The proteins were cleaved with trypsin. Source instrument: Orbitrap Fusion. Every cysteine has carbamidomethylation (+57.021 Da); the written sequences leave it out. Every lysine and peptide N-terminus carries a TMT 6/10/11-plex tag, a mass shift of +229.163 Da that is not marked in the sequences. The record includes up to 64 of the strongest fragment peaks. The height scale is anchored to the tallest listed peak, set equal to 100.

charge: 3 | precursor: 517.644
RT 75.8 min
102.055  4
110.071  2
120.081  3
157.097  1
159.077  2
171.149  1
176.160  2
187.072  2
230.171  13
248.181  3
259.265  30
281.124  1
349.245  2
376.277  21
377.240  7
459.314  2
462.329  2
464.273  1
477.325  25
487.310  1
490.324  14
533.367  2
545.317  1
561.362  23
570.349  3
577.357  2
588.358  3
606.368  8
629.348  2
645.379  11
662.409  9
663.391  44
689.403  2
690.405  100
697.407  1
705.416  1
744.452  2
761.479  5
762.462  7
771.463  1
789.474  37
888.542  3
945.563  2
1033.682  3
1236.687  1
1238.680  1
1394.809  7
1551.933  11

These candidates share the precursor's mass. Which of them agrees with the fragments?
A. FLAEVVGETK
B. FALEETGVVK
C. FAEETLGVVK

A
b and y ions matched: 12 for A, 4 for B and 2 for C.

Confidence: 99%
Ion assignments:
Imm-E: 102.06
Imm-F: 120.08
internal VG: 157.10
internal GE-28: 159.08
internal GE: 187.07
cleaved tag: 230.17
a1: 349.25
y1: 376.28
b1: 377.24
y2-18: 459.31
a2: 462.33
y2: 477.33
b2: 490.32
a3: 533.37
b3: 561.36
y3-18: 588.36
y3: 606.37
y4-18: 645.38
a4: 662.41
y4: 663.39
b4: 690.41
y5-18: 744.45
a5: 761.48
y5: 762.46
b5-18: 771.46
b5: 789.47
b6: 888.54
b7: 945.56